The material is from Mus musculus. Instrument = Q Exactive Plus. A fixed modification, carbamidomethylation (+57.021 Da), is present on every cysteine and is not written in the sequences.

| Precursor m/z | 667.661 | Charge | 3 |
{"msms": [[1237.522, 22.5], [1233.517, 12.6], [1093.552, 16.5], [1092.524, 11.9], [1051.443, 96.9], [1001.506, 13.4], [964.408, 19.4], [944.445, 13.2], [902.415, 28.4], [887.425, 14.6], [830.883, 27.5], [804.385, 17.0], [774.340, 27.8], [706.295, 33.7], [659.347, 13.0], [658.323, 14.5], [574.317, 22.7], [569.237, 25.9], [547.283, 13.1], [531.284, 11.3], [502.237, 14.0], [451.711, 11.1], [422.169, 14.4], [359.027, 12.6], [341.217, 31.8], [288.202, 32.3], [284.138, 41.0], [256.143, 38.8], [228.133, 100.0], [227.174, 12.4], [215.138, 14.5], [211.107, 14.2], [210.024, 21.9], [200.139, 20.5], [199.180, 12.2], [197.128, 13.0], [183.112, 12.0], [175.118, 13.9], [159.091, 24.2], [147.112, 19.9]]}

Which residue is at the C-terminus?
Lysine, written K.

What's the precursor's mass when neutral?
Multiplying (m/z − 1.00728) by 3 gives a neutral mass of 1999.961 Da.

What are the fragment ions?
147.112 y1 +K | 422.169 y3 +CD | 569.237 y4 +F | 706.295 y5 +H | 902.415 y7 +PV | 451.711 y7++ | 502.237 y8++ +T | 1233.517 y10 +DD | 774.340 y13++ +GEK | 830.883 y14++ +L | 887.425 y15++ +I | 944.445 y16++ +N | 228.133 b2 +IN | 341.217 b3 +I | 211.107 b2-NH3 | 200.139 a2 | 197.128 internal PV | 199.180 internal IL-CO | 227.174 internal IL

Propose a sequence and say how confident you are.
INILGEKDDTPVHFCDK - high

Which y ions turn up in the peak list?
y1, y3, y4, y5, y7, y8, y10, y13, y14, y15 and y16.

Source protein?
E3 ubiquitin-protein ligase Hakai (Cbll1, Q9JIY2), residues 95 to 111.